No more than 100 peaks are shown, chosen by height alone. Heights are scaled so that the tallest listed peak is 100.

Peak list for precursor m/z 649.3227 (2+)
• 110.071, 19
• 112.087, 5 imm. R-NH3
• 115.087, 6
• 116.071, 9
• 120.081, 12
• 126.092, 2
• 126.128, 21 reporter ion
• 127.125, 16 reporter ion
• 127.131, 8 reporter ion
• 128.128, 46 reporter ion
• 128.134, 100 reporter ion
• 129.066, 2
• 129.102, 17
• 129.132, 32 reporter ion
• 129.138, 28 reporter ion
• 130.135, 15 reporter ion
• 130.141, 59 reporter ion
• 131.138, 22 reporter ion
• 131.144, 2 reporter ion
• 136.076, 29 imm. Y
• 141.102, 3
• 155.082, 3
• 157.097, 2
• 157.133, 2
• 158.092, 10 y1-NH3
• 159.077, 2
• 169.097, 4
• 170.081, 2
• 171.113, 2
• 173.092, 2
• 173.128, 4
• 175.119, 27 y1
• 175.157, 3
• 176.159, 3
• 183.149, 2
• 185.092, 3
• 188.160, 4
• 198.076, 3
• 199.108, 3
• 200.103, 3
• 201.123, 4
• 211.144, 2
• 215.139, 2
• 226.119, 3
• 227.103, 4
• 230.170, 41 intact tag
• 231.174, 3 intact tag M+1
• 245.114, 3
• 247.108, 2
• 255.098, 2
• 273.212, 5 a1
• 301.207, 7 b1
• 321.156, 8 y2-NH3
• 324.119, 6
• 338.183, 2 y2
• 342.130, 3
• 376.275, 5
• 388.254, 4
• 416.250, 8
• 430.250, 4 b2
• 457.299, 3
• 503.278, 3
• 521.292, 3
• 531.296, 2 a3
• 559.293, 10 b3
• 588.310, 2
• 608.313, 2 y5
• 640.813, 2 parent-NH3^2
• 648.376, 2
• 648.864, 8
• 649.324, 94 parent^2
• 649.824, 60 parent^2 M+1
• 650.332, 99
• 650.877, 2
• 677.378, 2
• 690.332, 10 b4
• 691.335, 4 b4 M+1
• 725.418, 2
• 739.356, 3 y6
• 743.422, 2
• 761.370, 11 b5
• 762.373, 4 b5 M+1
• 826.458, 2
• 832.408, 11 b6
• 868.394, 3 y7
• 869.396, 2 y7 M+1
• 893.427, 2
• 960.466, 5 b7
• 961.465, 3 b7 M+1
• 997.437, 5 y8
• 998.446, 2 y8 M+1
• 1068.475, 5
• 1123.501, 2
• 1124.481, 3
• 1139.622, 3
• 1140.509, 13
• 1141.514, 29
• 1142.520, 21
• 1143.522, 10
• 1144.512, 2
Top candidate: (tmt)-AEEMAAQYR
Probability: 99%
Calculated monoisotopic mass: 1296.6335 Da
Explained intensity: 65%
Backbone bonds with an ion: 8 of 8
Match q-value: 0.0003
Taxon: Synechococcus sp.
Observed mass: 1296.631 Da

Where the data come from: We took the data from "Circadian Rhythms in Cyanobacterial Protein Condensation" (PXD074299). Species sampled: Synechococcus elongatus PCC 7942 = FACHB-805. Recorded for this sample: strain: PCC 7942; time: dawn; extract: insoluble pellet fraction. Protease for the digest: trypsin. Measured on Orbitrap Fusion Lumos (HCD).